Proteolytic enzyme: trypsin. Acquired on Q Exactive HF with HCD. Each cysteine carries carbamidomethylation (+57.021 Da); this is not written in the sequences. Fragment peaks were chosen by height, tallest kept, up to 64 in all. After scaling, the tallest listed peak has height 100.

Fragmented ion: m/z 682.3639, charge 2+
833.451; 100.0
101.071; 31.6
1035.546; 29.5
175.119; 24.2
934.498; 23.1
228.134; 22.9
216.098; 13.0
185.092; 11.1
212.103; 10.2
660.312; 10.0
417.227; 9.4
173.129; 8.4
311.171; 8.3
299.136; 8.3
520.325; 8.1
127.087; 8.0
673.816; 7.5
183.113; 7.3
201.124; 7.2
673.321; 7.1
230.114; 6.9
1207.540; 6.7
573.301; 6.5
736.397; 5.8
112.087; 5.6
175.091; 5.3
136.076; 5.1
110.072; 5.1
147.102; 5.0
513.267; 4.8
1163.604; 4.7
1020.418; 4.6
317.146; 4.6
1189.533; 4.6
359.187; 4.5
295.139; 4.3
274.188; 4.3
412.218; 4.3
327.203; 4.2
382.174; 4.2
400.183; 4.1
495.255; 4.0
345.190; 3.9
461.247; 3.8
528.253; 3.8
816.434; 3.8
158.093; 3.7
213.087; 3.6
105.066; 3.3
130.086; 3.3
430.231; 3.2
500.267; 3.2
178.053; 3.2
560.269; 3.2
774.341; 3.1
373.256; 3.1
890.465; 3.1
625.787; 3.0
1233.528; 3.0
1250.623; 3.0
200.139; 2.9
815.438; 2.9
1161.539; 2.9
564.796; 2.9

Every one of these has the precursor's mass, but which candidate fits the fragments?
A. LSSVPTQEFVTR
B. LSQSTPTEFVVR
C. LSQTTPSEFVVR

C
The b and y ion matches total 4 for A, 8 for B and 13 for C.

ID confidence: 0.99
Peak assignments: 175.119 -> y1 +R, 274.188 -> y2 +V, 373.256 -> y3 +V, 520.325 -> y4 +F, 736.397 -> y6 +SE, 833.451 -> y7 +P, 417.227 -> y7++, 934.498 -> y8 +T, 1035.546 -> y9 +T, 1163.604 -> y10 +Q, 1250.623 -> y11 +S, 201.124 -> b2 +LS, 430.231 -> b4 +QT, 158.093 -> y1-NH3, 815.438 -> y7-H2O, 816.434 -> y7-NH3, 573.301 -> y10-H2O++, 183.113 -> b2-H2O, 311.171 -> b3-H2O, 412.218 -> b4-H2O, 513.267 -> b5-H2O, 173.129 -> a2, 185.092 -> PS internal, 212.103 -> QT-H2O internal, 216.098 -> SQ internal, 230.114 -> QT internal, 299.136 -> SQT-H2O internal, 317.146 -> SQT internal, 560.269 -> PSEFV internal, 101.071 -> Imm-Q, 112.087 -> Imm-R-NH3